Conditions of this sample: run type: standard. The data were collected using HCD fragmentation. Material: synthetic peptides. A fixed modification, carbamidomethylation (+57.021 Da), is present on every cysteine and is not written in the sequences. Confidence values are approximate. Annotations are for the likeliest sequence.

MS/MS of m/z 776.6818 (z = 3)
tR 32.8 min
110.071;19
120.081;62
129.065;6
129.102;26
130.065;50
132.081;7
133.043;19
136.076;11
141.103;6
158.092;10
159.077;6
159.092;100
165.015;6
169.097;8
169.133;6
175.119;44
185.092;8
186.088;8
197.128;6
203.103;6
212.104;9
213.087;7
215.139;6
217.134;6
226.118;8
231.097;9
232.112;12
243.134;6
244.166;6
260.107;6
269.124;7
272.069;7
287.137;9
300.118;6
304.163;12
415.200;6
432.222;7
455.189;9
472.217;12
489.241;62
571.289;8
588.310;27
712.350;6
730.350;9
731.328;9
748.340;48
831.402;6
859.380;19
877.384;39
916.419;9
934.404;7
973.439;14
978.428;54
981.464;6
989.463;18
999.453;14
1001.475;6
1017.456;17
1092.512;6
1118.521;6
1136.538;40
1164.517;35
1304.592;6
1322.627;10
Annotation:
| m/z | ion |
|---|---|
| 120.081 | immonium F |
| 129.065 | b2+ |
| 133.043 | immonium C(cam) |
| 158.092 | y1-NH3+ |
| 159.077 | internal GT |
| 159.092 | immonium W |
| 175.119 | y1+ |
| 186.088 | internal GQ |
| 203.103 | internal TE-CO |
| 212.104 | b3-H2O+ |
| 213.087 | internal TE-H2O |
| 231.097 | internal TE |
| 232.112 | internal CV-CO |
| 260.107 | internal CV |
| 269.124 | b4-H2O+ |
| 287.137 | b4+ |
| 304.163 | y2+ |
| 415.200 | y3-NH3+ |
| 432.222 | y3+ |
| 472.217 | y4-NH3+ |
| 489.241 | y4+ |
| 571.289 | y5-NH3+ |
| 588.310 | y5+ |
| 712.350 | b8-H2O+ |
| 730.350 | b8+ |
| 731.328 | y6-NH3+ |
| 748.340 | y6+ |
| 859.380 | b9+ |
| 877.384 | y7+ |
| 916.419 | b10+ |
| 978.428 | y8+ |
| 989.463 | a11+ |
| 999.453 | b11-H2O+ |
| 1017.456 | b11+ |
| 1136.538 | a12+ |
| 1164.517 | b12+ |
Plausible peptides:
#1 AGTGASREEGTFWTECVGQER - 99%
Modified residues: only the fixed ones; Calculated monoisotopic mass: 2327.0237 Da; Share of listed intensity explained: 74%; Bond coverage: 15 of 20; Observed mass: 2327.024 Da